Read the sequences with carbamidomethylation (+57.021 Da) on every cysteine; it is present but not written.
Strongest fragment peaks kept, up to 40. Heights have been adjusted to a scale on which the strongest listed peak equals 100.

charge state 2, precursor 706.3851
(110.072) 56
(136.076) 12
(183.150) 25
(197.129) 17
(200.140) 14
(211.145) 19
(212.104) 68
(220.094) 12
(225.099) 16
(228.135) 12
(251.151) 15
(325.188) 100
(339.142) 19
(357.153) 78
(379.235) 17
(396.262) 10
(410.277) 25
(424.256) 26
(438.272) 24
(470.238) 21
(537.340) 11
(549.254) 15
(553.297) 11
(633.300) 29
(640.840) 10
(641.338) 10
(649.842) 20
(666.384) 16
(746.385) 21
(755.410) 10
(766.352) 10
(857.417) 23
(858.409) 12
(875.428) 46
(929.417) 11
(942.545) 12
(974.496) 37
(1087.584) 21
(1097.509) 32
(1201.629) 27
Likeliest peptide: LPNLVELYLHSN
Posterior probability: 0.99
Next best: none close
Modified residues: none | Calculated monoisotopic mass: 1410.7507 Da | Error: +3.5 ppm | Intensity explained: 86% | Protein: Leucine-rich repeat-containing protein 28 (LRRC28, Q86X40) | Location: 64-75 | Protein's organism: Homo sapiens
Assignments: {"110.072": "imm H", "136.076": "imm Y", "183.150": "a2", "200.140": "int NL-CO", "211.145": "b2", "212.104": "int PN", "220.094": "y2", "225.099": "int HS", "228.135": "int NL", "251.151": "int LH", "325.188": "b3", "339.142": "y3-H2O", "357.153": "y3", "410.277": "a4", "424.256": "int PNLV", "438.272": "b4", "470.238": "y4", "537.340": "b5", "553.297": "int PNLVE", "633.300": "y5", "640.840": "y11-H2O++", "641.338": "y11-H2O++ isotope", "649.842": "y11++", "666.384": "b6", "746.385": "y6", "857.417": "y7-H2O", "858.409": "y7-NH3", "875.428": "y7", "974.496": "y8", "1087.584": "y9", "1201.629": "y10"}

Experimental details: The origin of the sample is Homo sapiens. Tandem mass spectra were obtained by HCD.